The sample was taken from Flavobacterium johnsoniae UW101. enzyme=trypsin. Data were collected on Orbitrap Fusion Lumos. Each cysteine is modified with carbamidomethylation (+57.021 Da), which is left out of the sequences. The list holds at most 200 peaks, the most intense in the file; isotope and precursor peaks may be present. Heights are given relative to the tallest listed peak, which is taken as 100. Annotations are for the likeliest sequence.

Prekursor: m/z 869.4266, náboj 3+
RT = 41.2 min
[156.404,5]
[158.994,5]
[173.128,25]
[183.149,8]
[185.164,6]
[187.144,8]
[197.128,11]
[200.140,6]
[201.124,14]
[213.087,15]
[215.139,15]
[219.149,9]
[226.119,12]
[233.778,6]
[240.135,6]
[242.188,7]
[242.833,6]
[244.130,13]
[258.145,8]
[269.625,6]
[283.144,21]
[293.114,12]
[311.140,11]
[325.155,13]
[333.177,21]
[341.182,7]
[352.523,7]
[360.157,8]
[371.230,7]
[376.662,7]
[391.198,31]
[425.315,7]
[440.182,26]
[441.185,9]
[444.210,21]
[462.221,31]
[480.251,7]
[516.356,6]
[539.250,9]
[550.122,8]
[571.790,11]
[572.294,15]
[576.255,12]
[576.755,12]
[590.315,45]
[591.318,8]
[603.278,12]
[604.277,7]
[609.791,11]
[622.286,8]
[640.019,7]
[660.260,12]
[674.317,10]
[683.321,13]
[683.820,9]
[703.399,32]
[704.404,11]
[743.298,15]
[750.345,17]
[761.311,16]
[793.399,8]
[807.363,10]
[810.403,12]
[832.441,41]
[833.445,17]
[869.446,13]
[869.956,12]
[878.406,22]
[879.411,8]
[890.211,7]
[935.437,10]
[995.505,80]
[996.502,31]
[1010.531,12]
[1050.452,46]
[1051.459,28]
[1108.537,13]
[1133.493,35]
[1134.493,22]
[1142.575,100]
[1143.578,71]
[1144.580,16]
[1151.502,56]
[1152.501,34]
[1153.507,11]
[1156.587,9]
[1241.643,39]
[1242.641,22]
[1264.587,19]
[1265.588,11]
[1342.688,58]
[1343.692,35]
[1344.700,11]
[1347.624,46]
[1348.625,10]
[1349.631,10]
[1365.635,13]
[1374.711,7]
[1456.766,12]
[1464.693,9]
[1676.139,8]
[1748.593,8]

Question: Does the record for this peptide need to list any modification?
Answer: No modification to report.

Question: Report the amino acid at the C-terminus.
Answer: K = lysine.

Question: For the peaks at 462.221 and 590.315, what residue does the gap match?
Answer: Gap of 128.094 observed, consistent with residue mass 128.095 for lysine (K).

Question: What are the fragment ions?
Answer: internal TV-28 173.13, internal TI-28 187.14, internal TI-18 197.13, internal TV 201.12, internal PD 213.09, internal TI 215.14, b2-18 226.12, internal IK 242.19, b2 244.13, y2-18 258.15, internal FY-28 283.14, internal YE 293.11, internal FY 311.14, y3 333.18, internal DFP 360.16, internal EIK 371.23, b3 391.20, internal FYE 440.18, internal FYE iso1 441.19, y4-18 444.21, y4 462.22, internal VFYE 539.25, y9^2 571.79, y9^2 iso1 572.29, b11^2 576.26, b11^2 iso1 576.76, y5 590.32, y5 iso1 591.32, b5 603.28, b5 iso1 604.28, b13-18^2 674.32, b13^2 683.32, b13^2 iso1 683.82, y6 703.40, y6 iso1 704.40, b6 750.35, b7 807.36, y7 832.44, y7 iso1 833.45, b8 878.41, b8 iso1 879.41, y8 995.51, y8 iso1 996.50, b10 1050.45, b10 iso1 1051.46, y20^2 1108.54, b11-18 1133.49, b11-18 iso1 1134.49, y9 1142.58, y9 iso1 1143.58, y9 iso2 1144.58, b11 1151.50, b11 iso1 1152.50, b11 iso2 1153.51, y10 1241.64, y10 iso1 1242.64, b12 1264.59, b12 iso1 1265.59, y11 1342.69, y11 iso1 1343.69, y11 iso2 1344.70, b13-18 1347.62, b13-18 iso1 1348.63, b13-18 iso2 1349.63, b13 1365.64, b14 1464.69

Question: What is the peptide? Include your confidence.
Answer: KDFPDFGAGDTITVFYEIKEGEK
How sure: 99%

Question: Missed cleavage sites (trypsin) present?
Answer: After K1 and K19; 2 in total.

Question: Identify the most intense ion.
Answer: The peak at m/z 1142.575 is assigned to y9, which represents the last 9 residues (FYEIKEGEK), charge 1+.

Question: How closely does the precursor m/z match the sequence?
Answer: From the calculated m/z, 869.4269, an error of -0.3 ppm follows.

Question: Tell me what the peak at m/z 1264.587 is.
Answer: m/z: 1264.587 | Ion: b12 | Description: the first 12 residues (KDFPDFGAGDTI), charge 1+